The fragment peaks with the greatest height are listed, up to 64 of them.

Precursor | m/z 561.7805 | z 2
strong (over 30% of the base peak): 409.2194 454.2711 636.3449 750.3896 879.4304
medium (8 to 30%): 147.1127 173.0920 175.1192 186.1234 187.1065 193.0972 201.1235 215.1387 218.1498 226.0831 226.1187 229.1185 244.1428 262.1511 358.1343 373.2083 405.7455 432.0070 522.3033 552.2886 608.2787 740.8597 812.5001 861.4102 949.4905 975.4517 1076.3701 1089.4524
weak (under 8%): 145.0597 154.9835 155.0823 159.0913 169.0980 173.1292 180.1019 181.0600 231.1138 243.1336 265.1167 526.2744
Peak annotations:
| m/z | ion |
|---|---|
| 175.1192 | y(1) |
| 262.1511 | y(2) |
| 409.2194 | y(3) |
| 522.3033 | y(4) |
| 636.3449 | y(5) |
| 750.3896 | y(6) |
| 879.4304 | y(7) |
| 145.0597 | b(2) |
| 861.4102 | b(8) |
| 244.1428 | y(2)-H2O |
| 226.1187 | b(3)-H2O |
| 169.0980 | int SV-H2O |
| 187.1065 | int SV |
| 201.1235 | int VE-CO |
| 229.1185 | int VE |
| 358.1343 | int ENN |
Candidates:
  GSVENNLFSR | 0.99
Modifications: none
Elemental formula: C47H75N15O17
Share of listed intensity explained: 58%
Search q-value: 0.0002
Observed mass: 1121.546 Da
Order not fixed by the main ion series: G1-S2

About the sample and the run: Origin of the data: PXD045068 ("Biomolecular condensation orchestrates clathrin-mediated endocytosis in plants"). Species sampled: Arabidopsis thaliana. PSB-D Arabidopsis cell suspension cultures expressing AtEH1-linker-TurboID; biotinylated proteins streptavidin-enriched and digested; LC-MS/MS on Q Exactive; Mascot search; enrichment scored against unrelated-bait TurboID datasets. Recorded for this sample: strain: PSB-D; material: cell suspension culture. Digestion of the proteins employed trypsin. Which instrument? Q Exactive.